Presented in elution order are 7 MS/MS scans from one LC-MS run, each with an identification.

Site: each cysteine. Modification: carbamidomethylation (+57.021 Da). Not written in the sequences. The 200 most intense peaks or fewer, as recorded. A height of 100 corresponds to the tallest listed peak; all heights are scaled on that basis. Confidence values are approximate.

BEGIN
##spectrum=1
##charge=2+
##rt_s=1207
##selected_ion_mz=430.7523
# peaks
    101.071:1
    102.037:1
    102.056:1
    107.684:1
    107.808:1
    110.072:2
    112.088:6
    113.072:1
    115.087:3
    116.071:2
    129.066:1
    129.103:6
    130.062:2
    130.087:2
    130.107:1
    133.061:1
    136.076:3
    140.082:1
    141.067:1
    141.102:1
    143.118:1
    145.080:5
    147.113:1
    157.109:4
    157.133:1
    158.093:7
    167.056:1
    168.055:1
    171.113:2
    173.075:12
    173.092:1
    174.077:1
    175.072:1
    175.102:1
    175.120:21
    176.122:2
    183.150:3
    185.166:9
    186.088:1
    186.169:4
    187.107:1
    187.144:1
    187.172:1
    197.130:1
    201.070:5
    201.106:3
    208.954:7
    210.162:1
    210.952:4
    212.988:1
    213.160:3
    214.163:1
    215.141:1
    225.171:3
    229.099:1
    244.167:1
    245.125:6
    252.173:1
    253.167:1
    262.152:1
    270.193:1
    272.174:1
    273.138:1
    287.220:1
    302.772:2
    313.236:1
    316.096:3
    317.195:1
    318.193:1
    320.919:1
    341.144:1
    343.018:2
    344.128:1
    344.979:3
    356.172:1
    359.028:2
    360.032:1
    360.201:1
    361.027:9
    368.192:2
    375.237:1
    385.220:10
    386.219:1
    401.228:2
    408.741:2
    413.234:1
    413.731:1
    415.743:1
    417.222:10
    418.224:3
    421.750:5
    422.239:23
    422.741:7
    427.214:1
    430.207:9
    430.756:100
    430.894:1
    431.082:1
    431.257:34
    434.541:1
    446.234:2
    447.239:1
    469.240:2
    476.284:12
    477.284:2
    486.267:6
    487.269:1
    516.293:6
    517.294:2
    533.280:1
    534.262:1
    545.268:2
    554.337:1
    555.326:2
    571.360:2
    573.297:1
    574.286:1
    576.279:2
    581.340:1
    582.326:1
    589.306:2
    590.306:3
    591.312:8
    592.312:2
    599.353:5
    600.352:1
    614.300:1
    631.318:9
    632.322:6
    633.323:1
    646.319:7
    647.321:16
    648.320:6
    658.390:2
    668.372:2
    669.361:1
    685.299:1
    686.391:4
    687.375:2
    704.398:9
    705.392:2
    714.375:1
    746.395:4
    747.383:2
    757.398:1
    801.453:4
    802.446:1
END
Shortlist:
  RIDTISR: 99%
PTMs: none | Mass error: +2.9 ppm | Bonds covered: 6 of 6 | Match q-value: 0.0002 | Measured neutral mass: 859.490 Da
Fragment matches: 430.756 -> parent(2+), 431.257 -> parent(2+)+i, 422.239 -> parent-NH3(2+), 175.120 -> y1, 476.284 -> y4, 385.220 -> b3, 704.398 -> y6, 591.312 -> y5, 422.741 -> parent-NH3(2+)+i, 158.093 -> y1-NH3, 486.267 -> b4, 112.088 -> immonium R-NH3, 245.125 -> y2-NH3, 599.353 -> b5, 421.750 -> parent-H2O(2+), 686.391 -> b6, 157.109 -> y1-H2O, 658.390 -> a6, 571.360 -> a5, 687.375 -> y6-NH3, 469.240 -> b4-NH3, 592.312 -> y5+i, 176.122 -> y1+i, 368.192 -> b3-NH3, 477.284 -> y4+i, 668.372 -> b6-H2O, 574.286 -> y5-NH3, 262.152 -> y2, 582.326 -> b5-NH3, 669.361 -> b6-NH3, 573.297 -> y5-H2O, 600.352 -> b5+i, 253.167 -> b2-NH3, 375.237 -> y3, 487.269 -> b4+i, 581.340 -> b5-H2O, 270.193 -> b2

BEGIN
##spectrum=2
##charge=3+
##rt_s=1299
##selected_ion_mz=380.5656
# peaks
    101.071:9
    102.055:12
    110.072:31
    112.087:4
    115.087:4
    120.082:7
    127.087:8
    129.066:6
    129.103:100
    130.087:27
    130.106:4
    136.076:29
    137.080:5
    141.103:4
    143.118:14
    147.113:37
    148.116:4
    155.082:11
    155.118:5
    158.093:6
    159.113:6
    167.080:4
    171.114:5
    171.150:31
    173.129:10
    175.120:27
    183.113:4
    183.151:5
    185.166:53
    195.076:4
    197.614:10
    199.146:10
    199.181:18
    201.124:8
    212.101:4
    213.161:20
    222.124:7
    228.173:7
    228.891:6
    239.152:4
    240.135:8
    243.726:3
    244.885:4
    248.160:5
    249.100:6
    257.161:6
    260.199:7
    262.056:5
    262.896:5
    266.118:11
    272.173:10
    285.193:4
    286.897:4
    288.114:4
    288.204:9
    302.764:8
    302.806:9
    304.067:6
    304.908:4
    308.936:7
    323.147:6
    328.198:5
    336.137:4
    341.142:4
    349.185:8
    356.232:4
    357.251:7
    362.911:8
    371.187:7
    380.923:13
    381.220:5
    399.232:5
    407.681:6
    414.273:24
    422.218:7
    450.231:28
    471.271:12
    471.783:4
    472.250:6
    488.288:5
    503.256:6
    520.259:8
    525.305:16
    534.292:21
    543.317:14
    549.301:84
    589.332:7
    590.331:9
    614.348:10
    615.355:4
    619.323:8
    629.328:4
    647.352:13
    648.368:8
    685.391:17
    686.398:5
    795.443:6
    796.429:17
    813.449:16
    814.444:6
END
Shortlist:
  VVKQAAEGPLK: 99%
PTMs: none | Mass error: +3.5 ppm | Bonds covered: 9 of 10 | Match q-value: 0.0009 | Measured neutral mass: 1138.675 Da
Fragment matches: 129.103 -> y1-H2O, 147.113 -> y1, 171.150 -> a2, 130.087 -> y1-NH3, 414.273 -> y4, 796.429 -> y8-NH3, 685.391 -> y7, 525.305 -> y5-H2O, 813.449 -> y8, 543.317 -> y5, 102.055 -> immonium E, 471.271 -> y9(2+), 199.146 -> b2, 614.348 -> y6, 101.071 -> immonium Q, 357.251 -> y3, 260.199 -> y2, 795.443 -> y8-H2O, 155.118 -> b3-H2O(2+), 686.398 -> y7+i, 328.198 -> int(KQA), 488.288 -> b10-H2O(2+), 130.106 -> y1-H2O+i, 615.355 -> y6+i, 356.232 -> int(VKQ), 148.116 -> y1+i

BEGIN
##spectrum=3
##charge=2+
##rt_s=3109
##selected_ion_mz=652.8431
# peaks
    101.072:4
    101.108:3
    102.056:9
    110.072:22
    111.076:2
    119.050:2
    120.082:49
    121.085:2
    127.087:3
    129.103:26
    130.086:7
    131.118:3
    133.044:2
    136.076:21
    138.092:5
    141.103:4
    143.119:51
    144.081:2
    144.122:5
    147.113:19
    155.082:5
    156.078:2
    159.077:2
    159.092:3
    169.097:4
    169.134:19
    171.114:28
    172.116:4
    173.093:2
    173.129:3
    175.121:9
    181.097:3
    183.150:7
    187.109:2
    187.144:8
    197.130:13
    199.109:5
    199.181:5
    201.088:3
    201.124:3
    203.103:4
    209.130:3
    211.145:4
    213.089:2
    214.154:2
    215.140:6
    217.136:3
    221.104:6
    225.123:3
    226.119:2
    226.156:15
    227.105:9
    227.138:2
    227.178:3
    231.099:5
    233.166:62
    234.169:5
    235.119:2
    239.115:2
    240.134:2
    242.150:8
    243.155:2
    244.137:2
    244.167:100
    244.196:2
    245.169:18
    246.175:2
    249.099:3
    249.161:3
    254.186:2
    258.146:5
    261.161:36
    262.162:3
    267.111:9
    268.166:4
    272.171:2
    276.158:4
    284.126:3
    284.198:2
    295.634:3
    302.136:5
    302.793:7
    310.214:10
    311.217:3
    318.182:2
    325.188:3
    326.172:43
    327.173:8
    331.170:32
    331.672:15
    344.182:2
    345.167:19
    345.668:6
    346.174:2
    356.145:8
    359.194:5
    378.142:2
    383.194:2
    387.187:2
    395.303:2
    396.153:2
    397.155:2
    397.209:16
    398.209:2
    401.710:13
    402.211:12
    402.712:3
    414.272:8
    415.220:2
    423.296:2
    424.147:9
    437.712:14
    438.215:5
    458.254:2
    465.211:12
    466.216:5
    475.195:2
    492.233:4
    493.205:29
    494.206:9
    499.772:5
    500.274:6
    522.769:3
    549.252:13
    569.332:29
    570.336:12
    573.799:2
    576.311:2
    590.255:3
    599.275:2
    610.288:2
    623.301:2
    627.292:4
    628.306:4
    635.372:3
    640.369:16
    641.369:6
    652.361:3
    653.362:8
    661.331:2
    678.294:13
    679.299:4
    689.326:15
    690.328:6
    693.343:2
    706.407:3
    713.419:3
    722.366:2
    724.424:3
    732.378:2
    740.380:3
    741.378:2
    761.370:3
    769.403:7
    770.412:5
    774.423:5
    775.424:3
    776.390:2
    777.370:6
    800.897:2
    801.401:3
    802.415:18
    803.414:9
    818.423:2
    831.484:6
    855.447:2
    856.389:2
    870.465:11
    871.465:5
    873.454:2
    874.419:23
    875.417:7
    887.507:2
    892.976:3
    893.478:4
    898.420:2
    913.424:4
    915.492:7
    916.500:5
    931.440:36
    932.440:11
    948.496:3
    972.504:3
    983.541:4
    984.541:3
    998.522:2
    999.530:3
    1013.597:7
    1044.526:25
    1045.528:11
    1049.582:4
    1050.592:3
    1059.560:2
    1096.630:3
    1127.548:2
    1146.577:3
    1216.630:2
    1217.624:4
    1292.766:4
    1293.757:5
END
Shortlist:
  FLLGPVEGSEEK: 99%
PTMs: none | Mass error: +4.3 ppm | Bonds covered: 9 of 11 | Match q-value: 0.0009 | Measured neutral mass: 1303.672 Da
Fragment matches: 233.166 -> a2, 120.082 -> immonium F, 326.172 -> int(PVE), 931.440 -> y9, 261.161 -> b2, 129.103 -> y1-H2O, 1044.526 -> y10, 874.419 -> y8, 147.113 -> y1, 437.712 -> y8(2+), 678.294 -> y6, 549.252 -> y5, 932.440 -> y9+i, 1045.528 -> y10+i, 102.056 -> immonium E, 327.173 -> int(PVE)+i, 130.086 -> y1-NH3, 875.417 -> y8+i, 777.370 -> y7, 234.169 -> a2+i, 258.146 -> y2-H2O, 438.215 -> y8(2+)+i, 913.424 -> y9-H2O, 679.299 -> y6+i, 268.166 -> int(LGP), 276.158 -> y2, 492.233 -> y4, 262.162 -> b2+i, 522.769 -> y10(2+), 101.108 -> immonium K, 383.194 -> int(GPVE), 121.085 -> immonium F+i, 284.198 -> int(LLG), 387.187 -> y3-H2O

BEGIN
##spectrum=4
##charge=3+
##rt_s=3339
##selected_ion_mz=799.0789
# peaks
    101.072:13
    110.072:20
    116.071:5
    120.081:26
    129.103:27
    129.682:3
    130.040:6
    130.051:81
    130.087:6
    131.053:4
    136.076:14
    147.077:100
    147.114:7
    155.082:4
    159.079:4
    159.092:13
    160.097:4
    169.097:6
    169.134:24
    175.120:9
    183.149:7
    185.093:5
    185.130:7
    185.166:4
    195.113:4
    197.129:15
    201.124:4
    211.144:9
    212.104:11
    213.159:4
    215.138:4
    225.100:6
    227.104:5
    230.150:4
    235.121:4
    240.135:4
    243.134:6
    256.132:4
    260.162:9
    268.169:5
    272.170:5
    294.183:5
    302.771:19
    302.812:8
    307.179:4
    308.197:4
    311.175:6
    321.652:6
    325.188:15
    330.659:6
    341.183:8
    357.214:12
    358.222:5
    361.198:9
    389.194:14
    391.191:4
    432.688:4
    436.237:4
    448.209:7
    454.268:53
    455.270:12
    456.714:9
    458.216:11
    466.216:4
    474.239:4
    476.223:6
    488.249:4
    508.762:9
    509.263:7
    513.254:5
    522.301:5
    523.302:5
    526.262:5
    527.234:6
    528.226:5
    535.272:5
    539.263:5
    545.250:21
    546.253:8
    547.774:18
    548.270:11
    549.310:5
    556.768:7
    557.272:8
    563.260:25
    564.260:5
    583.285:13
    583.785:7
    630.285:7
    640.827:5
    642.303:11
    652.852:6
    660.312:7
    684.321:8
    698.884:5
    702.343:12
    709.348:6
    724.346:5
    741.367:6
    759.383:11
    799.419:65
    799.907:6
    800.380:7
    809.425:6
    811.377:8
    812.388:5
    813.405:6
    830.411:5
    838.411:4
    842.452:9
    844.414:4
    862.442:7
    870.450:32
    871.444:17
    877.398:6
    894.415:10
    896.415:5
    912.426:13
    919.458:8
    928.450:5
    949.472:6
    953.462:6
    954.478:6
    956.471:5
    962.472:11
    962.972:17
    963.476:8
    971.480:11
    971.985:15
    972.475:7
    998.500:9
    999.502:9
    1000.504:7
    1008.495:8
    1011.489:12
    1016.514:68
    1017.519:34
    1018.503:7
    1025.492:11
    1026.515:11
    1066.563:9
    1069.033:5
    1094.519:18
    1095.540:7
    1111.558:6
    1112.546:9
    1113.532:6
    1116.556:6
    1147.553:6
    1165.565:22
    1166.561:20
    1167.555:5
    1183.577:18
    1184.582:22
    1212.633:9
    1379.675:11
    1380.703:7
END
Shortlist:
  NPLFDHSTLSAPVPGPHSSPPLQ: 99%
PTMs: none | Mass error: +7.5 ppm | Bonds covered: 17 of 22 | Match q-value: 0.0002 | Measured neutral mass: 2394.215 Da
Fragment matches: 147.077 -> y1, 130.051 -> y1-NH3, 1016.514 -> y10, 454.268 -> y4, 1017.519 -> y10+i, 120.081 -> immonium F, 563.260 -> int(PGPHSS), 169.134 -> int(PV-CO), 1184.582 -> b11+i, 1165.565 -> b11-H2O, 110.072 -> immonium H, 1166.561 -> b11-H2O+i, 547.774 -> b10-H2O(2+), 1094.519 -> b10-H2O, 1183.577 -> b11, 962.972 -> b19-NH3(2+), 197.129 -> int(PV), 325.188 -> b3, 971.985 -> b19(2+)+i, 389.194 -> int(PGPH), 912.426 -> b8, 583.285 -> b11-H2O(2+), 101.072 -> immonium Q, 1011.489 -> b20-NH3(2+), 357.214 -> y3, 455.270 -> y4+i, 971.480 -> b19(2+), 212.104 -> b2, 1379.675 -> b13, 1025.492 -> b9, 962.472 -> y19(2+), 894.415 -> b8-H2O, 999.502 -> y10-NH3, 260.162 -> y2, 456.714 -> b8(2+), 508.762 -> y10(2+), 998.500 -> y10-H2O, 211.144 -> int(PL), 1212.633 -> y12, 1112.546 -> b10, 557.272 -> b10(2+)+i, 811.377 -> b7, 919.458 -> y9, 1008.495 -> b9-NH3, 963.476 -> b19-NH3(2+)+i, 183.149 -> int(PL-CO), 1000.504 -> y10-NH3+i, 583.785 -> b11-H2O(2+)+i, 448.209 -> b8-NH3(2+), 862.442 -> y8, 509.263 -> y10(2+)+i, 556.768 -> b10(2+), 953.462 -> y19-H2O(2+), 169.097 -> int(AP), 1116.556 -> b22-NH3(2+), 243.134 -> y2-NH3, 225.100 -> int(HS), 476.223 -> int(PGPHS), 564.260 -> int(PGPHSS)+i, 513.254 -> b9(2+), 640.827 -> b12(2+), 724.346 -> b6, 1167.555 -> b11-H2O+2i, 185.093 -> int(SP), 294.183 -> int(PVP), 268.169 -> int(APV), 131.053 -> y1-NH3+i, 195.113 -> int(PP), 307.179 -> b3-H2O, 256.132 -> int(SAP), 215.138 -> int(TL), 308.197 -> int(PPL), 155.082 -> int(PG), 201.124 -> int(LS), 235.121 -> int(PH)

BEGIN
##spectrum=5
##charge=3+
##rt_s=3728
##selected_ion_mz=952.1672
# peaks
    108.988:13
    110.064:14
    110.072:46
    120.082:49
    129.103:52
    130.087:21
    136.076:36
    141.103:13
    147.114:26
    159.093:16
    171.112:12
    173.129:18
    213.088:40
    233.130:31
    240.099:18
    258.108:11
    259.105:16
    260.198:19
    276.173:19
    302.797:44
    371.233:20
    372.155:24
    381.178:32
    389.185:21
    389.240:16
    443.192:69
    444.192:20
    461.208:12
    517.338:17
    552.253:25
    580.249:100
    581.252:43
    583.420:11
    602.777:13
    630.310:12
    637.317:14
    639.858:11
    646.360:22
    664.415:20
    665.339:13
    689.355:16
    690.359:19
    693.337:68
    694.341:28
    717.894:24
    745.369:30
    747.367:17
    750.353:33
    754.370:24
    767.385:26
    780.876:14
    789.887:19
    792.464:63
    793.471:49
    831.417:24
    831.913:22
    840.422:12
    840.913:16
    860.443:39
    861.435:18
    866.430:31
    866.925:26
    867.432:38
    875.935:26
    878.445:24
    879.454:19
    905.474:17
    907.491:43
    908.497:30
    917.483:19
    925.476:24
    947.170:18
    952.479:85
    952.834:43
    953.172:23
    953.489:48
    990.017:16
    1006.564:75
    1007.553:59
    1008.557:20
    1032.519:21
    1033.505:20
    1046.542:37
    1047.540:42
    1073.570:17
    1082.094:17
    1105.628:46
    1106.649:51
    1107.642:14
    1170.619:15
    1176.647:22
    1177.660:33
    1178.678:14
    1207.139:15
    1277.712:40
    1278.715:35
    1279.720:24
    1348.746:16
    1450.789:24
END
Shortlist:
  (+42.01)-ASGNAHIGKPAPDFTATAVVDGAFKEIK: 99%
PTMs: acetylation on the N-terminus | Mass error: +4.8 ppm | Bonds covered: 20 of 27 | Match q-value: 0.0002 | Measured neutral mass: 2853.480 Da
Fragment matches: 580.249 -> b6, 1006.564 -> y9, 443.192 -> b5, 693.337 -> b7, 792.464 -> y7, 129.103 -> y1-H2O, 120.082 -> immonium F, 793.471 -> y7+i, 110.072 -> immonium H, 1105.628 -> y10, 907.491 -> y8, 581.252 -> b6+i, 1047.540 -> b11+i, 213.088 -> int(PD), 1277.712 -> y12, 860.443 -> b9-H2O, 867.432 -> b18-H2O(2+)+2i, 1046.542 -> b11, 1278.715 -> y12+i, 750.353 -> b8, 381.178 -> int(PAPD), 866.430 -> b18-H2O(2+), 745.369 -> b15-NH3(2+), 908.497 -> y8+i, 694.341 -> b7+i, 866.925 -> b18-H2O(2+)+i, 147.114 -> y1, 552.253 -> a6, 372.155 -> b4, 1279.720 -> y12+2i, 831.417 -> b17-NH3(2+), 878.445 -> b9, 831.913 -> b17-NH3(2+)+i, 1176.647 -> y11, 130.087 -> y1-NH3, 444.192 -> b5+i, 371.233 -> y3-H2O, 664.415 -> y5, 276.173 -> int(FK), 879.454 -> b9+i, 260.198 -> y2, 861.435 -> b9-NH3, 240.099 -> b3-H2O, 517.338 -> y4, 1348.746 -> y13, 259.105 -> int(SGN), 389.240 -> y3, 780.876 -> b16-NH3(2+), 665.339 -> a7, 461.208 -> int(PDFT), 171.112 -> int(IG), 258.108 -> b3

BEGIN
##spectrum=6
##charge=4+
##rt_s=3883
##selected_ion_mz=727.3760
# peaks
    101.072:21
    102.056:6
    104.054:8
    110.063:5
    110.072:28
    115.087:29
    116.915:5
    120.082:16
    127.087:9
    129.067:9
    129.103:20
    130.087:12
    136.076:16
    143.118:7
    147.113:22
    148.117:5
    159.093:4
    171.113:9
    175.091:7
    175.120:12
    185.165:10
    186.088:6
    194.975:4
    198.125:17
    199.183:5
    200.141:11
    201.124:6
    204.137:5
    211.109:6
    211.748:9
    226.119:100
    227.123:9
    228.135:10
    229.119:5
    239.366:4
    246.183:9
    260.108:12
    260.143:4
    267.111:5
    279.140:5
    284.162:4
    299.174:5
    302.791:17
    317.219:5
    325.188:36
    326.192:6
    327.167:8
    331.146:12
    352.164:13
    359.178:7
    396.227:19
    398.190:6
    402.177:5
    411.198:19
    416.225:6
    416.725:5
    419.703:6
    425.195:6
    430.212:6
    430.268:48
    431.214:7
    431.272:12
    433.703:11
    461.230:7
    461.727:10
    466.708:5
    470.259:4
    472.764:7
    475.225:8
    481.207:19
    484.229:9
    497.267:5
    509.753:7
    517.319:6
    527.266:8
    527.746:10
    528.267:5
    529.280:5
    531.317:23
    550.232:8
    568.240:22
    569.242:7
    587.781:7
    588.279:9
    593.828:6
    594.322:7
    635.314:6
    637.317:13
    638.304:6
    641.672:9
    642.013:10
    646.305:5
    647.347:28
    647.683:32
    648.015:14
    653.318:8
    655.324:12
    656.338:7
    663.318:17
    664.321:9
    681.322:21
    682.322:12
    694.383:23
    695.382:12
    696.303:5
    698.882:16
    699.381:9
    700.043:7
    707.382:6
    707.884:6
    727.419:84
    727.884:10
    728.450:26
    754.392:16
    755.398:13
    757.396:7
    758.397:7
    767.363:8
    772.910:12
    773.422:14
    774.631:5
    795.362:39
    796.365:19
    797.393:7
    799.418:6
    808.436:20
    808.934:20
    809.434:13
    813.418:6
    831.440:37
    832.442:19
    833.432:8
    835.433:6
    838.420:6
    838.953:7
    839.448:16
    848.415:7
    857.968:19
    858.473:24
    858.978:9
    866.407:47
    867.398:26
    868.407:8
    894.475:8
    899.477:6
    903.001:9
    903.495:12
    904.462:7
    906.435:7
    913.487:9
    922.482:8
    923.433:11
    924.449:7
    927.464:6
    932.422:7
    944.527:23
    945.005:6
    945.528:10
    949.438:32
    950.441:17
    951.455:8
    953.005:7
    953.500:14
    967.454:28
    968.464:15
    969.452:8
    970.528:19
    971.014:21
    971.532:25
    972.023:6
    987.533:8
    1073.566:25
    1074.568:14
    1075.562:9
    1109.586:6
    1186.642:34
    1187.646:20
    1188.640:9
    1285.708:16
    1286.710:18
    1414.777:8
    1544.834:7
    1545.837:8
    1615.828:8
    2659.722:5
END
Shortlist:
  VDHESLNATPQVAMQVLEIHYTPSVK: 99%
PTMs: none | Mass error: +3.6 ppm | Bonds covered: 21 of 25 | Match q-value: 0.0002 | Measured neutral mass: 2905.475 Da
Fragment matches: 226.119 -> int(PQ), 430.268 -> y4, 866.407 -> b8, 795.362 -> b7, 831.440 -> y7, 325.188 -> int(PQV), 1186.642 -> y10, 647.683 -> y17(3+)+i, 949.438 -> b9-H2O, 647.347 -> y17(3+), 967.454 -> b9, 110.072 -> immonium H, 1073.566 -> y9, 858.473 -> y15(2+)+i, 694.383 -> y6, 531.317 -> y5, 944.527 -> y8, 147.113 -> y1, 568.240 -> b5, 101.072 -> immonium Q, 681.322 -> b6, 1187.646 -> y10+i, 808.436 -> y14(2+), 808.934 -> y14(2+)+i, 129.103 -> y1-H2O, 396.227 -> y10(3+), 857.968 -> y15(2+), 481.207 -> b4, 970.528 -> y17(2+), 796.365 -> b7+i, 832.442 -> y7+i, 1286.710 -> y11+i, 198.125 -> int(PQ-CO), 950.441 -> b9-H2O+i, 663.318 -> b6-H2O, 698.882 -> y12-NH3(2+), 136.076 -> immonium Y, 1285.708 -> y11, 968.464 -> b9+i, 1074.568 -> y9+i, 648.015 -> y17(3+)+2i, 809.434 -> y14(2+)+2i, 352.164 -> b3, 637.317 -> b12-H2O(2+), 695.382 -> y6+i, 130.087 -> y1-NH3, 772.910 -> y13(2+), 260.108 -> int(MQ), 682.322 -> b6+i, 331.146 -> int(AMQ), 655.324 -> int(PQVAMQ), 431.272 -> y4+i, 200.141 -> int(LN-CO), 433.703 -> b8(2+), 945.528 -> y8+i, 228.135 -> int(LN), 913.487 -> y16-NH3(2+), 699.381 -> y12-NH3(2+)+i, 664.321 -> b6-H2O+i, 588.279 -> b11-NH3(2+), 858.978 -> y15(2+)+2i, 227.123 -> int(PQ)+i, 171.113 -> int(VA), 1188.640 -> y10+2i, 484.229 -> b9(2+), 1075.562 -> y9+2i, 246.183 -> y2, 550.232 -> b5-H2O, 527.266 -> int(PQVAM), 475.225 -> b9-H2O(2+), 327.167 -> int(TPQ), 1545.837 -> y13+i, 104.054 -> immonium M, 472.764 -> y8(2+), 587.781 -> b11-H2O(2+), 359.178 -> int(MQV), 569.242 -> b5+i, 1544.834 -> y13, 143.118 -> int(VA-CO), 707.382 -> y12(2+), 813.418 -> y7-H2O, 186.088 -> int(NA), 707.884 -> y12(2+)+i, 416.225 -> y7(2+), 593.828 -> y10(2+), 201.124 -> int(SL), 102.056 -> immonium E, 799.418 -> y14-H2O(2+), 425.195 -> b8-NH3(2+), 398.190 -> b7(2+), 326.192 -> int(PQV)+i, 430.212 -> int(QVAM), 267.111 -> int(HE), 402.177 -> int(HYT), 416.725 -> y7(2+)+i, 148.117 -> y1+i, 528.267 -> int(PQVAM)+i, 299.174 -> int(LNA), 284.162 -> int(PSV)

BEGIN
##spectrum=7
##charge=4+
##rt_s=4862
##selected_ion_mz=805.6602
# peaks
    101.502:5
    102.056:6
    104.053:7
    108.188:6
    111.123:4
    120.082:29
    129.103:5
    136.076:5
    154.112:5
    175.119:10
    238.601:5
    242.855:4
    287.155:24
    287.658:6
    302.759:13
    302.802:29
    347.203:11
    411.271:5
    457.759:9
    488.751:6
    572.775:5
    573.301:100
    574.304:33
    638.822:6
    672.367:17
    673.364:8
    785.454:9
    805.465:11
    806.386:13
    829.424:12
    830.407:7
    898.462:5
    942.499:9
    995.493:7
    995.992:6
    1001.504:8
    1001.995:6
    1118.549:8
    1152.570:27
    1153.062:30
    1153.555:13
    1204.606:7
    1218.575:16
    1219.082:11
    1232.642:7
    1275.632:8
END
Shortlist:
  IPDRPYSLFEGMAGAVHFLSDMLVPETAR: 90%
PTMs: none | Mass error: +7.0 ppm | Bonds covered: 11 of 28 | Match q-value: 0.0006 | Measured neutral mass: 3218.612 Da
Fragment matches: 573.301 -> y5, 574.304 -> y5+i, 120.082 -> immonium F, 1152.570 -> b21(2+), 287.155 -> y5(2+), 672.367 -> y6, 829.424 -> b7, 347.203 -> y3, 175.119 -> y1, 942.499 -> b8, 785.454 -> y7, 673.364 -> y6+i, 1275.632 -> b11, 1001.504 -> y19(2+), 1118.549 -> y10, 104.053 -> immonium M, 287.658 -> y5(2+)+i, 102.056 -> immonium E, 898.462 -> y17-H2O(2+), 136.076 -> immonium Y

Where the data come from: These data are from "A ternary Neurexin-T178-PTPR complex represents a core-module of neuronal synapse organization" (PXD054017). Species listed for the study: Mus musculus and Rattus norvegicus. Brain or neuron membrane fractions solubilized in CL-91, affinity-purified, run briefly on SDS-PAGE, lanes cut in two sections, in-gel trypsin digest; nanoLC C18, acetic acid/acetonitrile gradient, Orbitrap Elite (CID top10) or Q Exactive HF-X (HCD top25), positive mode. Digestion protease: trypsin. The technique used to fragment the peptides was HCD.